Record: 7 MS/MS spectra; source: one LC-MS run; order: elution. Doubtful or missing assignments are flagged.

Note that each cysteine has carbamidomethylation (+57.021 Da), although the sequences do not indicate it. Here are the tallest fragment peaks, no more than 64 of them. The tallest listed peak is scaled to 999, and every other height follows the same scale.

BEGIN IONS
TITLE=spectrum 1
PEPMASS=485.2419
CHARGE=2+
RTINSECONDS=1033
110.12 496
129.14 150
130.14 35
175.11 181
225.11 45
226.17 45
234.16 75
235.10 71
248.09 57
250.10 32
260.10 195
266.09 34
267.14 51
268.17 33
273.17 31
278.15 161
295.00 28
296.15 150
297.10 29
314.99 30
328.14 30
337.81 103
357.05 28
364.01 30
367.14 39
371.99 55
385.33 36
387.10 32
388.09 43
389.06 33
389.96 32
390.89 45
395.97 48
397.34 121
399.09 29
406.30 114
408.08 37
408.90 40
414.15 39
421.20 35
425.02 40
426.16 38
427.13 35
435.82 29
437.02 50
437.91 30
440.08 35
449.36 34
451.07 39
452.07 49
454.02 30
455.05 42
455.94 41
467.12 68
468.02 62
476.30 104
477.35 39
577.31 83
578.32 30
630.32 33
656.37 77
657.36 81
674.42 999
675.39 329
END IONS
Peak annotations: 674.42: y6, 110.12: Imm-H, 675.39: y6 isotope, 175.11: y1, 278.15: b3-H2O, 296.15: b3, 397.34: y7-H2O++, 406.30: y7++, 337.81: y6++, 577.31: y5, 657.36: y6-NH3, 656.37: y6-H2O, 273.17: y2-NH3, 578.32: y5 isotope
Sequence: ASHPTSVDR
Match confidence: near certain, 98%
Not ruled out: none

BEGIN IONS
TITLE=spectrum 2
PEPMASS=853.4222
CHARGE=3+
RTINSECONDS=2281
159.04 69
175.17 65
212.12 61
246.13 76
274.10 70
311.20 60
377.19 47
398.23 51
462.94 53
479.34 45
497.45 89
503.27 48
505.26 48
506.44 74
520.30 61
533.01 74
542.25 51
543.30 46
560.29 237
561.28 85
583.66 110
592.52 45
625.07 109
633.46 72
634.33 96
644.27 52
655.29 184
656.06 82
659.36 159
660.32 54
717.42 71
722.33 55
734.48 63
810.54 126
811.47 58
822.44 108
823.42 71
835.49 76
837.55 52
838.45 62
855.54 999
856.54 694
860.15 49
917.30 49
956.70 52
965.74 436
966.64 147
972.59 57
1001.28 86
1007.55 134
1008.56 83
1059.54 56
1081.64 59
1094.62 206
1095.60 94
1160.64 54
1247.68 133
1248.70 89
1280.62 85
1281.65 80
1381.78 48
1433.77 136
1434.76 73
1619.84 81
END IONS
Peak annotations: none made
Sequence: no peptide assigned

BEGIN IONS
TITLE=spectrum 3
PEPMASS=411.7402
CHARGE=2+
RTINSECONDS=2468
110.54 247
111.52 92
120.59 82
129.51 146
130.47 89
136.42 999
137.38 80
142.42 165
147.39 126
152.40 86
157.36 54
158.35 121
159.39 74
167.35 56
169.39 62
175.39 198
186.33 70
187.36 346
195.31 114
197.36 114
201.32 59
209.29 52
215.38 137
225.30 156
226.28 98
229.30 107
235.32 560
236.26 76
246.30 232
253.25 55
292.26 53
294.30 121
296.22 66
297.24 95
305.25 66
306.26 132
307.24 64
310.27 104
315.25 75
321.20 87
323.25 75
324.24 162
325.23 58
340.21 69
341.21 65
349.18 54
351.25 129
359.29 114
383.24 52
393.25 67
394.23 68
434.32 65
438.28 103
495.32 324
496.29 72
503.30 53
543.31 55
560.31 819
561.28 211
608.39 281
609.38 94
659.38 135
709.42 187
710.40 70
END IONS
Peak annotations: 187.36: a2, 495.32: y5, 608.39: y6, 709.42: y7, 351.25: y3, 294.30: y2, 310.27: b3-H2O, 438.28: y4, 609.38: y6 isotope, 496.29: y5 isotope, 710.40: y7 isotope
Sequence: LTLGSGFK
Match confidence: near certain, 99%
Not ruled out: none

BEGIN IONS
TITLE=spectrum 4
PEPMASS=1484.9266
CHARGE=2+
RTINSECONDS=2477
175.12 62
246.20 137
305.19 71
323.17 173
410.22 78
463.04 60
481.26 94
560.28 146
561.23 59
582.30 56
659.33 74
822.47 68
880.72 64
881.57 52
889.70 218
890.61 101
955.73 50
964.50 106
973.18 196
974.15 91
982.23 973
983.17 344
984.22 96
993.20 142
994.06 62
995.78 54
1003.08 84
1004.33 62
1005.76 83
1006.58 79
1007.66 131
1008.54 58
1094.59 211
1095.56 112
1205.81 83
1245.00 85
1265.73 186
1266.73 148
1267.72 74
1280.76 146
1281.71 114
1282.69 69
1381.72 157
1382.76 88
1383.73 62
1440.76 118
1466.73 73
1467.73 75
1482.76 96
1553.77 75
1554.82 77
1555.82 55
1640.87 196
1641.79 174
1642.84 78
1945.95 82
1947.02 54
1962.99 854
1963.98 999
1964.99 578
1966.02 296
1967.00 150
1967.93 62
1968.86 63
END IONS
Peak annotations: none made
Sequence: not identified

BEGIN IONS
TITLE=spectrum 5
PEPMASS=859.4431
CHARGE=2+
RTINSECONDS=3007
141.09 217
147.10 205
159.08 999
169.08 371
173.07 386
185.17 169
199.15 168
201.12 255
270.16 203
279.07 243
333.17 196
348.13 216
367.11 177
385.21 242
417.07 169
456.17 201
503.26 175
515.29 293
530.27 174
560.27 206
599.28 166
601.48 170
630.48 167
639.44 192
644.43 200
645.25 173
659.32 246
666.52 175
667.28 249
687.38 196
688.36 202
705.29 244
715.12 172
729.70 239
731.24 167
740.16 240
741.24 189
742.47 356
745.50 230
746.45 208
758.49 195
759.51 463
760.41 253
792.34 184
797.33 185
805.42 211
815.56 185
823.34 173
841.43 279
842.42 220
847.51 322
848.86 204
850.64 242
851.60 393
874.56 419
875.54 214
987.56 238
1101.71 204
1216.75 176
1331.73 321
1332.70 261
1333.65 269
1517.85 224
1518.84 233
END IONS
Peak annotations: 159.08: Imm-W, 759.51: y12++, 874.56: y7, 173.07: a2, 1331.73: y11, 515.29: y4, 1332.70: y11 isotope, 201.12: b2, 850.64: parent-H2O++, 987.56: y8, 1518.84: y12 isotope, 745.50: y6, 1517.85: y12, 875.54: y7 isotope, 147.10: y1, 1101.71: y9, 644.43: y5, 1216.75: y10, 666.52: y11++, 731.24: b6, 599.28: b5-H2O
Sequence: TVWDDNIETEVLRK
Match confidence: near certain, 99%
Not ruled out: none

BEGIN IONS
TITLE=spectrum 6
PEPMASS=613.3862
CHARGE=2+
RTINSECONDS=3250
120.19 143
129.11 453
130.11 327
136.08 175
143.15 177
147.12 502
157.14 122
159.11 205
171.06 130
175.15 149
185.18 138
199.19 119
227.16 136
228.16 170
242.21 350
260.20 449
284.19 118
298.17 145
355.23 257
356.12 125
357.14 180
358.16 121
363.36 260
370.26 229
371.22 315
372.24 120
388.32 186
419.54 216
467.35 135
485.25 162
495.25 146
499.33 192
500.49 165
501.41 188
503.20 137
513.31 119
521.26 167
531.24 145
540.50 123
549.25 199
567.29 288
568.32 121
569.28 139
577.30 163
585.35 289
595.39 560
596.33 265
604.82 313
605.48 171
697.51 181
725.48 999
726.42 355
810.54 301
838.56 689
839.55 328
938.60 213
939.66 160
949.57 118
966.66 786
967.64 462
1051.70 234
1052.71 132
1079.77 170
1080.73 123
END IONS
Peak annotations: 725.48: b7, 966.66: b9, 838.56: b8, 595.39: b6-NH3, 147.12: y1, 967.64: b9 isotope, 129.11: a1, 260.20: y2, 726.42: b7 isotope, 242.21: y2-H2O, 839.55: b8 isotope, 604.82: parent-H2O++, 596.33: b6-NH3 isotope, 363.36: b7++, 1051.70: y10-H2O or a10, 370.26: y3-H2O, 938.60: a9, 499.33: b5, 501.41: y4, 388.32: y3, 697.51: a7, 1079.77: b10, 1080.73: b10 isotope, 540.50: b10++, 949.57: b9-NH3
Sequence: RDGGLLLLQLK
Match confidence: very likely, 85%
Not ruled out: none of these (long shot, 15%)

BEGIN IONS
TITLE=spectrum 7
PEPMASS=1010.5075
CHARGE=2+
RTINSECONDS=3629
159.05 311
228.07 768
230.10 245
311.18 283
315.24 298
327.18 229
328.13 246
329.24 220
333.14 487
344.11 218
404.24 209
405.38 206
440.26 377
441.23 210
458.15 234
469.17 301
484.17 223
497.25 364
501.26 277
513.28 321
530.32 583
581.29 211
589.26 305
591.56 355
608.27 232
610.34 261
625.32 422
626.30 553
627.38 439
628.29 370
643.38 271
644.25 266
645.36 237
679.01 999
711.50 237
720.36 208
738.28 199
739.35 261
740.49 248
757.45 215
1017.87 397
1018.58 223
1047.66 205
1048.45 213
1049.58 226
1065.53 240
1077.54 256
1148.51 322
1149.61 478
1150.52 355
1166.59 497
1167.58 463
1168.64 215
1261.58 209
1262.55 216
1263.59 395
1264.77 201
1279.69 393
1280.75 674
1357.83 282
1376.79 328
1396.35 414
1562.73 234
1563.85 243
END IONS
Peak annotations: none made
Sequence: none found

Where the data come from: The sample derives from Trypanosoma brucei. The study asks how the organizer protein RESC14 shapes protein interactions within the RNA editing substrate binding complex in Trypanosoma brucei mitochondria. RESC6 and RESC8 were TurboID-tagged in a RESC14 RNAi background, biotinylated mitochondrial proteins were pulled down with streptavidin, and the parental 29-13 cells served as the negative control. Biotin labelling (100 µM, 20 min), mitochondrial isolation, streptavidin bead pulldown, SDS-aided on-bead precipitation and trypsin digestion; nano-LC on a 65 cm CSH C18 column, Orbitrap Fusion Lumos, DDA with HCD and ion trap MS2. The sample: strain: procyclic form 29-13; material: mitochondrial extract; extract: streptavidin pulldown of biotinylated proteins; genotype: RESC6-TurboID, RESC14 RNAi. Proteolytic enzyme: trypsin. Note that the data were acquired on Orbitrap Fusion Lumos with HCD fragmentation. The fragment scans are low resolution (about ±0.5 m/z).